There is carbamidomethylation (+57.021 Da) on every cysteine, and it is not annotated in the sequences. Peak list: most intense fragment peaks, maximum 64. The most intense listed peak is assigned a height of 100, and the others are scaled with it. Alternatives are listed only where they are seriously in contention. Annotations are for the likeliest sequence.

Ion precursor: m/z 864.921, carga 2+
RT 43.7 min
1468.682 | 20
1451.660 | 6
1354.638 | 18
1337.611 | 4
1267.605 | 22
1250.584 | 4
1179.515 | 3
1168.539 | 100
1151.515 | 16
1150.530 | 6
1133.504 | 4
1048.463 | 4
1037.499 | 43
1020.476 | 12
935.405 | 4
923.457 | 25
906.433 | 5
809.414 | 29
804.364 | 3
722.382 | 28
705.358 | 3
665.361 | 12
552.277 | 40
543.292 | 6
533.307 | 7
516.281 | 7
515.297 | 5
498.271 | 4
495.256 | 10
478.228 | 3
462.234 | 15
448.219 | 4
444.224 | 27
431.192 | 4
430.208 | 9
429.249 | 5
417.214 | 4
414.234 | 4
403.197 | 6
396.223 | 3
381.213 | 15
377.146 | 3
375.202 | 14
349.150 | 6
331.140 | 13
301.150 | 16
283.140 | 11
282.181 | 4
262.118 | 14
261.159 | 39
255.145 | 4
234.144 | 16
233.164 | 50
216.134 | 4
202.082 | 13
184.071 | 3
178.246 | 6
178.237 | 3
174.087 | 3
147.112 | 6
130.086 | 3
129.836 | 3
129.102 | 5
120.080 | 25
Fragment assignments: 147.112 -> y1 | 234.144 -> y2 | 381.213 -> y3 | 495.256 -> y4 | 552.277 -> y5 | 665.361 -> y6 | 722.382 -> y7 | 809.414 -> y8 | 923.457 -> y9 | 1037.499 -> y10 | 1168.539 -> y11 | 1267.605 -> y12 | 1354.638 -> y13 | 1468.682 -> y14 | 261.159 -> b2 | 375.202 -> b3 | 462.234 -> b4 | 129.102 -> y1-18 | 130.086 -> y1-17 | 216.134 -> y2-18 | 478.228 -> y4-17 | 705.358 -> y7-17 | 906.433 -> y9-17 | 1020.476 -> y10-17 | 1150.530 -> y11-18 | 1151.515 -> y11-17 | 1250.584 -> y12-17 | 1337.611 -> y13-17 | 1451.660 -> y14-17 | 444.224 -> b4-18 | 543.292 -> b5-18 | 233.164 -> a2 | 174.087 -> internal NS-28 | 184.071 -> internal NS-18 | 202.082 -> internal NS | 262.118 -> internal FN | 283.140 -> internal NSV-18 | 301.150 -> internal NSV | 331.140 -> internal FNS-18 | 349.150 -> internal FNS | 448.219 -> internal FNSV | 120.080 -> immonium F
First choice: LFNSVMNNSGLGNFSK (confident, 99%)
Elemental formula: C75H117N21O24S
Explained intensity: 88%
Cleavages seen: 14 of 15
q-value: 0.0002

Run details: Species: Prevotella intermedia ATCC 25611 = DSM 20706. Experimental condition: strain: ATCC 25611; medium: brain-heart infusion and tryptic soy broth with hemin, vitamin K and cysteine; time: 24 h growth. Enzymatic digestion was performed using trypsin. How were the spectra acquired? On Orbitrap Fusion Lumos, using HCD.